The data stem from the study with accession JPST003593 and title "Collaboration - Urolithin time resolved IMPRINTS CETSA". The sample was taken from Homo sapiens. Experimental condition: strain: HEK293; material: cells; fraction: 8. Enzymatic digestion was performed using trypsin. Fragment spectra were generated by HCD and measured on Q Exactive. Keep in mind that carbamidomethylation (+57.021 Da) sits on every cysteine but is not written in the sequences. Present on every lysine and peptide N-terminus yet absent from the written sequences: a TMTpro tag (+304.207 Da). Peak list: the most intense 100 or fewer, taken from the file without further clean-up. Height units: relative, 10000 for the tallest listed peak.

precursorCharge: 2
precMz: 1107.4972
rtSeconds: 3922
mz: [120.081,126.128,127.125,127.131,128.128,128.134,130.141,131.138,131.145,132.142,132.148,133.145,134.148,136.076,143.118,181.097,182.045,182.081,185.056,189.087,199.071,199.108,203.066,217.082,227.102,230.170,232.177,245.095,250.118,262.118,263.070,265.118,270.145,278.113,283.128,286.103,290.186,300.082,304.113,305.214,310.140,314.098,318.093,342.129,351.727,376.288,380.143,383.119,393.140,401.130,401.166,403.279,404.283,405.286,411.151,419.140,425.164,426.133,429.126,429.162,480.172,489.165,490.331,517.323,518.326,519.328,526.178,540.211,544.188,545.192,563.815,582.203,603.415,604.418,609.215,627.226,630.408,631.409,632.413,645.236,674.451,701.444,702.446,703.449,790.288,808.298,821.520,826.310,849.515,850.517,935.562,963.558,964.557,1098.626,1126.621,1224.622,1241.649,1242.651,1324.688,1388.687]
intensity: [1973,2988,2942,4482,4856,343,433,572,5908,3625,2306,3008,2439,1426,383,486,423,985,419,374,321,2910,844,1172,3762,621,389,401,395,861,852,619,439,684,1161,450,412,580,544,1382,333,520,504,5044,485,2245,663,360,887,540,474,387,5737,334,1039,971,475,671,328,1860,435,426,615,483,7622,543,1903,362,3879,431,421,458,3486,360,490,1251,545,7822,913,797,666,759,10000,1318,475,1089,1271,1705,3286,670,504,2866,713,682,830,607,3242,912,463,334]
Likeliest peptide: VNIAFNYDM(ox)PEDSDTY (prob. 0.99)
Molecular formula: C91[13C]7H141N19[15N]2O35S; Calculated monoisotopic mass: 2212.9795 Da; Precursor error: +0.1 ppm; Cleavages seen: 11 of 15; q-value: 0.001; Protein: Spliceosome RNA helicase DDX39B (DDX39B, Q13838); Taxon: Homo sapiens; Peptide ends: one end was not made by the enzyme
Ion assignments: [(182.08, "y1"), (283.13, "y2"), (826.31, "y7"), (404.28, "b1"), (518.33, "b2"), (631.41, "b3"), (702.45, "b4"), (849.52, "b5"), (963.56, "b6"), (1126.62, "b7"), (1241.65, "b8"), (1388.69, "b9"), (265.12, "y2-H2O"), (380.14, "y3-H2O"), (582.20, "y5-H2O"), (808.30, "y7-H2O"), (1224.62, "b8-NH3"), (1324.69, "b9-CH4SO"), (376.29, "a1"), (490.33, "a2"), (603.42, "a3"), (674.45, "a4"), (821.52, "a5"), (935.56, "a6"), (1098.63, "a7"), (185.06, "int DS-H2O"), (189.09, "int DT-CO"), (199.07, "int DT-H2O"), (199.11, "int PE-CO"), (203.07, "int DS"), (217.08, "int DT"), (227.10, "int PE"), (245.10, "int M(ox)P"), (250.12, "int NY-CO"), (262.12, "int FN"), (263.07, "int DM(ox)"), (278.11, "int NY"), (286.10, "int SDT-H2O"), (300.08, "int DSD-H2O"), (304.11, "int SDT"), (318.09, "int DSD"), (342.13, "int PED"), (393.14, "int NYD"), (419.14, "int DSDT"), (426.13, "int YDM(ox)"), (429.16, "int PEDS"), (489.17, "int DM(ox)PE"), (540.21, "int FNYD"), (544.19, "int PEDSD"), (645.24, "int PEDSDT"), (120.08, "imm F"), (136.08, "imm Y"), (305.21, "cleaved tag"), (126.13, "tag reporter"), (127.13, "tag reporter"), (127.13, "tag reporter"), (128.13, "tag reporter"), (128.13, "tag reporter"), (130.14, "tag reporter"), (131.14, "tag reporter"), (131.15, "tag reporter"), (132.14, "tag reporter"), (132.15, "tag reporter"), (133.15, "tag reporter"), (134.15, "tag reporter"), (405.29, "b1 13C"), (519.33, "b2 13C"), (545.19, "int PEDSD 13C"), (604.42, "a3 13C"), (632.41, "b3 13C"), (703.45, "b4 13C"), (850.52, "b5 13C"), (964.56, "b6 13C"), (1242.65, "b8 13C")]